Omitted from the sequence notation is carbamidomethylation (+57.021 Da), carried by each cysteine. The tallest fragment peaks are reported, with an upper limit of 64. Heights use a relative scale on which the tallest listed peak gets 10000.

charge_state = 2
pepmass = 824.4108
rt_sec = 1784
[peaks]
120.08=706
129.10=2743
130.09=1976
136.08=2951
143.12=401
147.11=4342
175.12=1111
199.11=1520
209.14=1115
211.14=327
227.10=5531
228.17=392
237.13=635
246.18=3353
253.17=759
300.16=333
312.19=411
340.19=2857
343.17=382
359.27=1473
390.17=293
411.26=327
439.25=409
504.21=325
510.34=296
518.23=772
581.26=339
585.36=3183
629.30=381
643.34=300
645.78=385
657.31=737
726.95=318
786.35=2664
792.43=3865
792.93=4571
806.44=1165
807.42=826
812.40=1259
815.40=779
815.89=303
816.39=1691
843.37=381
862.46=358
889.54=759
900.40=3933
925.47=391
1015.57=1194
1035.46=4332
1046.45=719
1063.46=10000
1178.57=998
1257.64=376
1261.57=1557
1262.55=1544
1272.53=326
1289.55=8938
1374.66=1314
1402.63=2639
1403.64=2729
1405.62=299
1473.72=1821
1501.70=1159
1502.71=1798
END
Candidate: RGEAGWEGGYPEIVK 99%
Modified residues: none; Matched intensity: 72%; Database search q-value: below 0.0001; Observed mass: 1646.807 Da
Marked peaks: 147.11 y1+, 246.18 y2+, 359.27 y3+, 585.36 y5+, 862.46 y8+, 343.17 b3+, 657.31 b6+, 786.35 b7+, 843.37 b8+, 900.40 b9+, 1063.46 b10+, 1289.55 b12+, 1402.63 b13+, 1501.70 b14+, 129.10 y1-H2O+, 130.09 y1-NH3+, 228.17 y2-H2O+, 1272.53 b12-NH3+, 1035.46 a10+, 1261.57 a12+, 1473.72 a14+, 815.40 precursor-H2O++, 815.89 precursor-NH3++, 199.11 int PE-CO, 227.10 int PE, 340.19 int PEI, 390.17 int YPE, 439.25 int PEIV, 136.08 imm(Y), 1403.64 b13+ M+1, 1502.71 b14+ M+1

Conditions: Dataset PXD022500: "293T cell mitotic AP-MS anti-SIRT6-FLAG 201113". Source species: Homo sapiens. Conditions of this sample: strain: HEK293T; material: cells; treatment: paclitaxel (mitotic arrest); time: mitosis; medium: DMEM with 10% fetal bovine serum; extract: anti-FLAG immunoprecipitation, in-gel digest. The proteins had been digested by trypsin. Fragmentation by HCD; spectra measured on Q Exactive HF.